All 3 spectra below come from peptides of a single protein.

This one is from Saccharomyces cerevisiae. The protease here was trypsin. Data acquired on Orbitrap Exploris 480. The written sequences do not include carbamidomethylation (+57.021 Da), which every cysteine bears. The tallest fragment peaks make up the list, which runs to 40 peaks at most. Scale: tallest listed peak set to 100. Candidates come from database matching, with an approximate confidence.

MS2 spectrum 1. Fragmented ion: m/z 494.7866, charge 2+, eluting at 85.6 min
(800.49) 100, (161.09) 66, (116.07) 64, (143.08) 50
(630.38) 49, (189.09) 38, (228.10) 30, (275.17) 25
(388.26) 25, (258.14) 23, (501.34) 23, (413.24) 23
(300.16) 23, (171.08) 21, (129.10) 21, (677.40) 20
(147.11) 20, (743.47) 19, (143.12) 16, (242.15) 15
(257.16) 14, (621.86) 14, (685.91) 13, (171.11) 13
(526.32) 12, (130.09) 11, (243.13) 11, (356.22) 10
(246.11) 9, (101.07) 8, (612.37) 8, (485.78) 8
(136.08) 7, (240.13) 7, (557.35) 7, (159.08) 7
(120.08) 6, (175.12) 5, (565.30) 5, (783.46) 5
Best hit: STGLELLQK (99%)
Fragment ions: y1 = 147.11, y2 = 275.17, y3 = 388.26, y4 = 501.34, y5 = 630.38, y6 = 743.47, y7 = 800.49, b2 = 189.09, b3 = 246.11, y1-H2O = 129.10, y1-NH3 = 130.09, y2-H2O = 257.16, y2-NH3 = 258.14, y5-H2O = 612.37, y7-NH3 = 783.46, b2-H2O = 171.08, b3-H2O = 228.10, a2 = 161.09, parent-H2O^2+ = 485.78, internal GL-CO = 143.12, internal TG = 159.08, internal GL = 171.11, internal LQ = 242.15, internal LE = 243.13, internal GLE = 300.16, internal LEL = 356.22, internal GLEL = 413.24, immonium Q = 101.07

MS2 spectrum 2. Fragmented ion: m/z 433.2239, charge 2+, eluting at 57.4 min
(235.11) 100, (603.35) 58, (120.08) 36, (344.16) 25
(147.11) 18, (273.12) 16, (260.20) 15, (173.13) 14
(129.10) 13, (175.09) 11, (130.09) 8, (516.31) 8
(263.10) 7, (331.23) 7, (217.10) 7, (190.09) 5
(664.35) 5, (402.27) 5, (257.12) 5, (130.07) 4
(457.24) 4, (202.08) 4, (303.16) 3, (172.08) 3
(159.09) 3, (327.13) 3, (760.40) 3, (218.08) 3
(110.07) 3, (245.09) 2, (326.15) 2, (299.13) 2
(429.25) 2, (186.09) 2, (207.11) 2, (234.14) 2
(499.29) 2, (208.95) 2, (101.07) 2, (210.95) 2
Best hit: DFSNAAIK (99%)
Fragment ions: y1 = 147.11, y2 = 260.20, y3 = 331.23, y4 = 402.27, y5 = 516.31, y6 = 603.35, b2 = 263.10, y1-H2O = 129.10, y1-NH3 = 130.09, y5-NH3 = 499.29, b2-H2O = 245.09, a2 = 235.11, internal NA = 186.09, internal SN = 202.08, internal NAA = 257.12, internal SNA = 273.12, internal SNAA = 344.16, immonium F = 120.08

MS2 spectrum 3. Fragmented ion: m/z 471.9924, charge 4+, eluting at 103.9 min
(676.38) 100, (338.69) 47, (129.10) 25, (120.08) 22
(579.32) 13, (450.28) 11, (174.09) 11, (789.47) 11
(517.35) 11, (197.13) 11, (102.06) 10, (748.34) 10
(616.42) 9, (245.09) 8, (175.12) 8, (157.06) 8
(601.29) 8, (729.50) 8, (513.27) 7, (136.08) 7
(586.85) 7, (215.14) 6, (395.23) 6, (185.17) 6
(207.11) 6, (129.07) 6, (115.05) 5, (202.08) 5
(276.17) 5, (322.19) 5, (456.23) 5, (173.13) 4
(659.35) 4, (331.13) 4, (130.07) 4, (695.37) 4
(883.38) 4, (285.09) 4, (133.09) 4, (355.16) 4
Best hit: NSFFKEDEVIPEKFR (99%)
Fragment ions: y1 = 175.12, y2 = 322.19, y3 = 450.28, y4 = 579.32, y5 = 676.38, y5^2+ = 338.69, y6 = 789.47, y6^2+ = 395.23, y11^2+ = 695.37, b2 = 202.08, y5-NH3 = 659.35, a2 = 174.09, internal FK = 276.17, immonium E = 102.06, immonium F = 120.08

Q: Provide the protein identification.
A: Mitochondrial nuclease (NUC1, P08466).

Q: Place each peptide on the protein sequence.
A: NSFFKEDEVIPEKFR (109-123), STGLELLQK (278-286), DFSNAAIK (307-314).

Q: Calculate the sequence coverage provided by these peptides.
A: Coverage: 32 of 329 residues, 10%.